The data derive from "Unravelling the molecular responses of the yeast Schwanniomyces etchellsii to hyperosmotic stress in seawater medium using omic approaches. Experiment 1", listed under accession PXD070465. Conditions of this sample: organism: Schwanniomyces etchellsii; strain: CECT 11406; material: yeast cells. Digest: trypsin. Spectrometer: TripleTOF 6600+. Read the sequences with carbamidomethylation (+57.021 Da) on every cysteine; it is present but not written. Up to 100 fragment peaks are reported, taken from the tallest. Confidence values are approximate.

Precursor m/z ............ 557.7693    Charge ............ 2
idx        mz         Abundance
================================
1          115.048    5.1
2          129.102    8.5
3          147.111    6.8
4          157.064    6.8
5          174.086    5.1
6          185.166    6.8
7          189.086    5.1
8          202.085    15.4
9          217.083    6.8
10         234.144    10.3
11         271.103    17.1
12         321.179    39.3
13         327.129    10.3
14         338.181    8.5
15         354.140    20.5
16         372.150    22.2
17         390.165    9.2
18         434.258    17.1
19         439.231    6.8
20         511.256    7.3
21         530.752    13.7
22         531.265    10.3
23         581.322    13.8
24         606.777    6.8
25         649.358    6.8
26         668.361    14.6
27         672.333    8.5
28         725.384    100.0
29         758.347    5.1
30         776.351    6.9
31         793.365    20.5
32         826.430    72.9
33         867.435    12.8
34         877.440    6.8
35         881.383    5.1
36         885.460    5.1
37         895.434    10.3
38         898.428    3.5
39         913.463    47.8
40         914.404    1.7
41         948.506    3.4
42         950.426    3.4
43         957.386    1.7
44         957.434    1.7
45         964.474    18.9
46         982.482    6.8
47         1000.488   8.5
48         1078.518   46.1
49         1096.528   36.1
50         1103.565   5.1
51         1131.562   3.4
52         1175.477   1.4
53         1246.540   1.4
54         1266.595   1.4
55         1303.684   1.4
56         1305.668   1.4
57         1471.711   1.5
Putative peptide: GGSSTGSFLSSK
Probability: 90%
Formula: C46H75N13O19; Precursor error: -5.5 ppm; Matched intensity: 59%; Bond coverage: 10 of 11; Observed mass: 1113.524 Da; Residues the ladder does not order: none
Annotated peaks: 147.111 [y1 +K] | 234.144 [y2 +S] | 321.179 [y3 +S] | 434.258 [y4 +L] | 581.322 [y5 +F] | 668.361 [y6 +S] | 725.384 [y7 +G] | 826.430 [y8 +T] | 913.463 [y9 +S] | 1000.488 [y10 +S] | 115.048 [b2 +GG] | 202.085 [b3 +S] | 390.165 [b5 +ST] | 881.383 [b10] | 129.102 [y1-H2O] | 982.482 [y10-H2O] | 271.103 [b4-H2O] | 372.150 [b5-H2O] | 776.351 [b9-H2O] | 950.426 [b11-H2O] | 174.086 [a3] | 189.086 [internal ST]